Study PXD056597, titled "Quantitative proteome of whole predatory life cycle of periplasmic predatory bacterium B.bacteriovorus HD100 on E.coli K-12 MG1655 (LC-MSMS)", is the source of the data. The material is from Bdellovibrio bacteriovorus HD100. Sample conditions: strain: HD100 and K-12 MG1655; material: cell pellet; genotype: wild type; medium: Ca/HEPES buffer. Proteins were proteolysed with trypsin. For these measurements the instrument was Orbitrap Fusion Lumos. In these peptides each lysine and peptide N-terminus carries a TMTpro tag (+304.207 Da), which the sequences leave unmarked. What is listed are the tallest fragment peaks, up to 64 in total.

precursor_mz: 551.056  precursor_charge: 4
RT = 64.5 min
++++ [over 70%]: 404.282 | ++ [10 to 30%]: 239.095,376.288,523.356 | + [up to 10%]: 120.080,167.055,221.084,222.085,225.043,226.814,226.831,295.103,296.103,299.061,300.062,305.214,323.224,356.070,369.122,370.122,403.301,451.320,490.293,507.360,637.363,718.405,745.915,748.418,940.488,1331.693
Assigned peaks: {"305.21": "cleaved tag", "451.32": "y1+", "490.29": "b2+", "718.41": "y10++", "120.08": "F immonium", "637.36": "b3+"}
Sequence: ANFEAEESRLEAVK
Probability correct: 90%
Also possible: none in contention
PTMs: only the fixed ones
Monoisotopic mass: 2200.1985 Da
Explained intensity: 7%
Taxon: Bdellovibrio bacteriovorus
Neutral mass: 2200.195 Da
Residues whose order the peaks leave open: A1-N2, A5-V13